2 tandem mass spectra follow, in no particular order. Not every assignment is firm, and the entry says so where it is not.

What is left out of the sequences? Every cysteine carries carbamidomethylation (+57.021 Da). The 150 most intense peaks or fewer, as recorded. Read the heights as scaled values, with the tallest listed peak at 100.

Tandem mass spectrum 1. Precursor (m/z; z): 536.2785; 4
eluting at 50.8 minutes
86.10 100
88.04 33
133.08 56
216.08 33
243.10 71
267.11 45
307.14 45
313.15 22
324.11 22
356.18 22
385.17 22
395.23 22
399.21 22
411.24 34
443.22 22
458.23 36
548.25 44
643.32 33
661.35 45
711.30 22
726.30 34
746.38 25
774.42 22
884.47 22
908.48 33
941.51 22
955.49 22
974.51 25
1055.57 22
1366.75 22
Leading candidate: LEELQKTHTIKSSVCNVR (confidence 85%) / LELAQETRALENLQAISDK (confidence 5%)
Annotation for the first candidate:
| m/z | ion |
|---|---|
| 86.10 | immonium L/I |
| 243.10 | b2 |
| 661.35 | b11++ |
| 307.14 | b5++ |
| 548.25 | y4 |
| 411.24 | y7++ |
| 88.04 | y1++ |
| 324.11 | y5++ |
| 941.51 | y16-H2O++ |

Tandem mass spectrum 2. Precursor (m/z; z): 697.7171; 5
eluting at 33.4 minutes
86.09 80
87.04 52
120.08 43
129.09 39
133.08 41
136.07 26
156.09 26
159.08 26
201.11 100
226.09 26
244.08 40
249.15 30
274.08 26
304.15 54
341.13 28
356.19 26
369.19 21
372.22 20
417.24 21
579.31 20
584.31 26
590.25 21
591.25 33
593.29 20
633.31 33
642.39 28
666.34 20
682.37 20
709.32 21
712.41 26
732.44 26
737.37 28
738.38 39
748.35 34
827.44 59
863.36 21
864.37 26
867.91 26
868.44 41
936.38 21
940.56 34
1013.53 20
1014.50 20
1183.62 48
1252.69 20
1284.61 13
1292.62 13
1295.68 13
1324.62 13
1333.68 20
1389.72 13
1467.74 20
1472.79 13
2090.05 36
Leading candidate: unknown

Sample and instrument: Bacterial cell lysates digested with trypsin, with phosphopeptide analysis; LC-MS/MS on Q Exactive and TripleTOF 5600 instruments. Experimental condition: organism: Helicobacter pylori. Proteolysis was carried out with trypsin. Fragment m/z values are accurate only to about 0.5.